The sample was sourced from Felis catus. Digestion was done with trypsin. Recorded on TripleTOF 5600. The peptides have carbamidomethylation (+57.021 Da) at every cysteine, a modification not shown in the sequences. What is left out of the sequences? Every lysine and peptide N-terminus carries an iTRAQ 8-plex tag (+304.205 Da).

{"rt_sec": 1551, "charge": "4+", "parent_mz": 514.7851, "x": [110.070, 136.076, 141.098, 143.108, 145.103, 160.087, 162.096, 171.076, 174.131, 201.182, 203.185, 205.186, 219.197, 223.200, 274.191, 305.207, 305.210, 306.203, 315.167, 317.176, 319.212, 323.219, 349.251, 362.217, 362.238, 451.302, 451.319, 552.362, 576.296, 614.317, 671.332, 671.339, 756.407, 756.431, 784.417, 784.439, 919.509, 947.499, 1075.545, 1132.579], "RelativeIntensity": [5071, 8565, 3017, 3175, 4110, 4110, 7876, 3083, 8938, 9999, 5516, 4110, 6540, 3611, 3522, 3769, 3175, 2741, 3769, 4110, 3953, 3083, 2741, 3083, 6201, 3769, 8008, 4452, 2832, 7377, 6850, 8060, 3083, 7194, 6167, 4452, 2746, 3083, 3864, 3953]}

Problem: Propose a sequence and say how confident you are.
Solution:
#1 GHDGLYQGLSTATK | almost certain

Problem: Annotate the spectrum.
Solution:
  451.319 y1 +K
  552.362 y2 +T
  362.238 b1 +G
  614.317 b3 +HD
  671.339 b4 +G
  784.417 b5 +L
  947.499 b6 +Y
  1075.545 b7 +Q
  1132.579 b8 +G
  756.431 a5
  110.070 H immonium
  136.076 Y immonium
  305.210 intact tag

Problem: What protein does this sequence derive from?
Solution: T-cell surface glycoprotein CD3 zeta chain (CD247, A0ABI7X4Q3), residues 144 to 157.